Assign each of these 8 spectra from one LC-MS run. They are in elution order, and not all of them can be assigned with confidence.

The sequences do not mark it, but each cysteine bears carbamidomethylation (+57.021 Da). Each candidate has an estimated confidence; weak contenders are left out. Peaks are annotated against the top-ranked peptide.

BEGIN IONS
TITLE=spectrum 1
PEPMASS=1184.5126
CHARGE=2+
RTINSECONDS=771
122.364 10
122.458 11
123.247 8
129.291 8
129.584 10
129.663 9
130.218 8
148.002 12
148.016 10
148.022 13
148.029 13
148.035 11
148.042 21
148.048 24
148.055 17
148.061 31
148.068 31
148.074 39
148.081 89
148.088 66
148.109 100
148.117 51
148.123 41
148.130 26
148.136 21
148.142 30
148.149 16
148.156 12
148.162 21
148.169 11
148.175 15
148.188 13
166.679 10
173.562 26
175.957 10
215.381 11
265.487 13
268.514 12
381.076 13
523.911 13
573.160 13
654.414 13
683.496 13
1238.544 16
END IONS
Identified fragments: none made
Candidate peptides: none found

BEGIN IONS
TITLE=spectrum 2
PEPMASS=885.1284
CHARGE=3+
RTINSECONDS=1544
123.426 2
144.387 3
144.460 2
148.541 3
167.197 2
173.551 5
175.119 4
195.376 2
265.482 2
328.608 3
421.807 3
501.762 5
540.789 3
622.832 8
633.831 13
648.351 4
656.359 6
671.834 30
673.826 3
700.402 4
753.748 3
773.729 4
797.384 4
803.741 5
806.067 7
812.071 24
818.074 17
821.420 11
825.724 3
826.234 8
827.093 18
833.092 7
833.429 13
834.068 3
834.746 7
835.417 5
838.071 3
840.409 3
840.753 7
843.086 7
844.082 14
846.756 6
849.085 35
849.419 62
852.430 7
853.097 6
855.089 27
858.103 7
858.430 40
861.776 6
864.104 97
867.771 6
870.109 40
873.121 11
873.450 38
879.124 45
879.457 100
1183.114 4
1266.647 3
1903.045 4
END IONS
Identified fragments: none made
Candidate peptides: no peptide assigned

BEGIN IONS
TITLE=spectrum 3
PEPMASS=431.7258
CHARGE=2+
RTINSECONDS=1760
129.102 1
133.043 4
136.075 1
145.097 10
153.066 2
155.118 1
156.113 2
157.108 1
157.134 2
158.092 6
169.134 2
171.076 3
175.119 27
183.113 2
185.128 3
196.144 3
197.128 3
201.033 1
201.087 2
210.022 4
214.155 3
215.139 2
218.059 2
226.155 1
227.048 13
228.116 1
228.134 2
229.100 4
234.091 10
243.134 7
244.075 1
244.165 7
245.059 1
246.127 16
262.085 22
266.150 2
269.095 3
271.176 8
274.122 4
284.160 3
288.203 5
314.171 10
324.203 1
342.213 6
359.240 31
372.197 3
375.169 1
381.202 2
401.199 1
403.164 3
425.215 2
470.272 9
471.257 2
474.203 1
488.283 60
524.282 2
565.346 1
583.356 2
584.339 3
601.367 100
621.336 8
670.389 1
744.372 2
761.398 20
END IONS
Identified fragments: 133.043 (imm C(cam)), 157.108 (y1-H2O), 157.134 (int. AL-CO), 158.092 (y1-NH3), 175.119 (y1), 185.128 (int. AL), 201.087 (int. EA), 215.139 (int. LE-CO), 234.091 (a2), 243.134 (int. LE), 244.075 (b2-H2O), 246.127 (int. CL-CO), 262.085 (b2), 271.176 (y2-NH3), 274.122 (int. CL), 288.203 (y2), 314.171 (int. LEA), 342.213 (y3-NH3), 359.240 (y3), 372.197 (y6-H2O++), 375.169 (b3), 381.202 (y6++), 403.164 (int. CLE), 470.272 (y4-H2O), 471.257 (y4-NH3), 474.203 (int. CLEA), 488.283 (y4), 583.356 (y5-H2O), 584.339 (y5-NH3), 601.367 (y5), 744.372 (y6-NH3), 761.398 (y6)
Candidate peptides: {"TCLEALR": "good"}
Chemical formula: C35H63N11O12S | Monoisotopic mass: 861.4378 Da | Explained intensity: 80% | Bonds covered: 6 of 6 | Stretches of unproven order: none

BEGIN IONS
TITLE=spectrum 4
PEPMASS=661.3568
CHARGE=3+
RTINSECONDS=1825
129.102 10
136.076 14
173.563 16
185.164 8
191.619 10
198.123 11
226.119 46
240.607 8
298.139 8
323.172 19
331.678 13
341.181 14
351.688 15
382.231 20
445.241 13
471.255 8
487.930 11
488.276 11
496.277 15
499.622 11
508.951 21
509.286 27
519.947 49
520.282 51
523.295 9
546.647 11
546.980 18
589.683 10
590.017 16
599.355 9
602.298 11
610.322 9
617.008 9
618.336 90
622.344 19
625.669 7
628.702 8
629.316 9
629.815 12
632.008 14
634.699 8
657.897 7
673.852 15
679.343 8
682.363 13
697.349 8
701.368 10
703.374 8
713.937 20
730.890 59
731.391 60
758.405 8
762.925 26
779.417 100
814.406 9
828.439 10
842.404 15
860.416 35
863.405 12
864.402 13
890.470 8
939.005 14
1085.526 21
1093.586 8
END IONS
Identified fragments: none made
Candidate peptides: no reliable match

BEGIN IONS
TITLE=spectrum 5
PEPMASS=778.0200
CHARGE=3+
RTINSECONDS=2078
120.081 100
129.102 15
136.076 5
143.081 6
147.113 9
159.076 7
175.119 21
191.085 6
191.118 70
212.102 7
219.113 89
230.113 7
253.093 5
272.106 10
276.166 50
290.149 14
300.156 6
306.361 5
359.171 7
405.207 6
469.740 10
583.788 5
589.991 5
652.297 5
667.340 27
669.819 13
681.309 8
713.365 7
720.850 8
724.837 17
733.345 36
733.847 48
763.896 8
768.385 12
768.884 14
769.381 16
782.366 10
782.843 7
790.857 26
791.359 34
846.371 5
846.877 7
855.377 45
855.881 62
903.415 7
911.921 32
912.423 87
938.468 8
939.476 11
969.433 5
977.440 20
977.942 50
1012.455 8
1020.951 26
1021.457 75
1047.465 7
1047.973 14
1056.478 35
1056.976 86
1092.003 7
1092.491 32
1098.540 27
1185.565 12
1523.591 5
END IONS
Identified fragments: none made
Candidate peptides: none found

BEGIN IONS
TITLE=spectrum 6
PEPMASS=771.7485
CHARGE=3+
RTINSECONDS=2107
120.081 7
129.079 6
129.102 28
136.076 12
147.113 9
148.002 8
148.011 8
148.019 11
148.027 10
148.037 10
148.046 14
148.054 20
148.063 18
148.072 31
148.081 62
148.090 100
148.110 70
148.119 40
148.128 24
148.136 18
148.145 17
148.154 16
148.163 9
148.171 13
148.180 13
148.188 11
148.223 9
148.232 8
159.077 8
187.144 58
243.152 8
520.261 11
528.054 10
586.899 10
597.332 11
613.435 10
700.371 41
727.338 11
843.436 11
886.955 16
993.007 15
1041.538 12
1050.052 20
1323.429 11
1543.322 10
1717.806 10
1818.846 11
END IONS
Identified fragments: none made
Candidate peptides: unidentified

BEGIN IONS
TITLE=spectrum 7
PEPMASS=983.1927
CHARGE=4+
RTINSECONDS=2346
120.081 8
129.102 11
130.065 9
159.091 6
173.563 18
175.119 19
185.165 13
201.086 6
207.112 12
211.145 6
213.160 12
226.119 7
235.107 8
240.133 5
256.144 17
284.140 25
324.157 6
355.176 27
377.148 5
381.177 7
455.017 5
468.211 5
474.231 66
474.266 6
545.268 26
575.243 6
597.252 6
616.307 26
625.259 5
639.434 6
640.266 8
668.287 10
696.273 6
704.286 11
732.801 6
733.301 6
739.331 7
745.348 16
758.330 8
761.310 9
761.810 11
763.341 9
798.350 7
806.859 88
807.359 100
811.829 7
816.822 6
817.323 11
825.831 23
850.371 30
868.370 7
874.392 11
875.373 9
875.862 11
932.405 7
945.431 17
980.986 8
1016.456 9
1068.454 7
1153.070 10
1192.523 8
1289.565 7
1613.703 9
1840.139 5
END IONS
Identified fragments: none made
Candidate peptides: unassigned

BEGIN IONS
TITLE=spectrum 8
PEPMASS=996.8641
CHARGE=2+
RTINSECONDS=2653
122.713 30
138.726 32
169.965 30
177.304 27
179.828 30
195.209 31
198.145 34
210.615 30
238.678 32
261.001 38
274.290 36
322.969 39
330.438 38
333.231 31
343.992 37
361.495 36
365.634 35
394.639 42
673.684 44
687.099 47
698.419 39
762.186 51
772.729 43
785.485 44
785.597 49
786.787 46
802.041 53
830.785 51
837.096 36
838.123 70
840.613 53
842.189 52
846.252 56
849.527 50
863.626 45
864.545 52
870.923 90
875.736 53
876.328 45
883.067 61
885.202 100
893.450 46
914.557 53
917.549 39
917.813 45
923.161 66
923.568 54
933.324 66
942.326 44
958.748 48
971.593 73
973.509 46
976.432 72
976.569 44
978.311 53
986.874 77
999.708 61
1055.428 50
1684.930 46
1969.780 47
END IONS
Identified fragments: none made
Candidate peptides: unassigned

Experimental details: Proteins were proteolysed with trypsin. For these measurements the instrument was Orbitrap Fusion.